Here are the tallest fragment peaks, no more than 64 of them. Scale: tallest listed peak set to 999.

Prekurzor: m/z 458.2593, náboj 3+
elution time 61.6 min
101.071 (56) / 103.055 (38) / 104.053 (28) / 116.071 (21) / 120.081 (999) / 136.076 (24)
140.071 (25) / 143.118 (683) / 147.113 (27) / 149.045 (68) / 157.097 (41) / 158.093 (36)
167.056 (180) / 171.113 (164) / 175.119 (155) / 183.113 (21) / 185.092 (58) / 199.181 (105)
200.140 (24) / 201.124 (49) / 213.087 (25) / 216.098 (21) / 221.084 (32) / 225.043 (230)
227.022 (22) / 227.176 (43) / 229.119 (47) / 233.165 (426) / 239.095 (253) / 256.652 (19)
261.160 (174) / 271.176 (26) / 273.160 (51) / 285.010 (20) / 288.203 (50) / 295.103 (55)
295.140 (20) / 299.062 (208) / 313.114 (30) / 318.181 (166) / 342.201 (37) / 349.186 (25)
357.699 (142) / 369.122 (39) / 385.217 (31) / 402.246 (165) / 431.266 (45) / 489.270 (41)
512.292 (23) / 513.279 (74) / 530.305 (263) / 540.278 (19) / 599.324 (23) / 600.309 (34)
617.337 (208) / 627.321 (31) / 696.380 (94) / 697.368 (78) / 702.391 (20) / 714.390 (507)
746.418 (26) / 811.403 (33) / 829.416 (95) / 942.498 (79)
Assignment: GLFIIDPSQNLR (confident, 99%)
Modifications: none
Calculated monoisotopic mass: 1371.7510 Da
Precursor error: +3.7 ppm
Bond coverage: 10 of 11
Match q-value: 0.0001
Observed mass: 1371.756 Da
Assigned peaks:
101.071 (56) "imm. Q" / 103.055 (38) "unknown" / 104.053 (28) "unknown" / 116.071 (21) "unknown" / 120.081 (999) "imm. F" / 136.076 (24) "unknown"
140.071 (25) "unknown" / 143.118 (683) "a2" / 147.113 (27) "unknown" / 149.045 (68) "unknown" / 157.097 (41) "int. PS-28" / 158.093 (36) "y1-17"
167.056 (180) "unknown" / 171.113 (164) "b2" / 175.119 (155) "y1" / 183.113 (21) "unknown" / 185.092 (58) "int. PS" / 199.181 (105) "int. II-28"
200.140 (24) "unknown" / 201.124 (49) "int. ID-28" / 213.087 (25) "int. DP" / 216.098 (21) "int. SQ" / 221.084 (32) "unknown" / 225.043 (230) "unknown"
227.022 (22) "unknown" / 227.176 (43) "int. II" / 229.119 (47) "int. ID" / 233.165 (426) "int. LF-28" / 239.095 (253) "unknown" / 256.652 (19) "unknown"
261.160 (174) "int. LF" / 271.176 (26) "y2-17" / 273.160 (51) "unknown" / 285.010 (20) "unknown" / 288.203 (50) "y2" / 295.103 (55) "unknown"
295.140 (20) "unknown" / 299.062 (208) "unknown" / 313.114 (30) "unknown" / 318.181 (166) "b3" / 342.201 (37) "int. IID" / 349.186 (25) "y6-17^2"
357.699 (142) "y6^2" / 369.122 (39) "unknown" / 385.217 (31) "y3-17" / 402.246 (165) "y3" / 431.266 (45) "b4" / 489.270 (41) "int. FIID"
512.292 (23) "y4-18" / 513.279 (74) "y4-17" / 530.305 (263) "y4" / 540.278 (19) "int. PSQNL" / 599.324 (23) "y5-18" / 600.309 (34) "y5-17"
617.337 (208) "y5" / 627.321 (31) "unknown" / 696.380 (94) "y6-18" / 697.368 (78) "y6-17" / 702.391 (20) "unknown" / 714.390 (507) "y6"
746.418 (26) "unknown" / 811.403 (33) "y7-18" / 829.416 (95) "y7" / 942.498 (79) "y8"

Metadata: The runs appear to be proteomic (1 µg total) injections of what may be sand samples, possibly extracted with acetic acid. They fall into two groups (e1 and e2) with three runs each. Proteins were subjected to digestion with trypsin. The fragmentation method was HCD.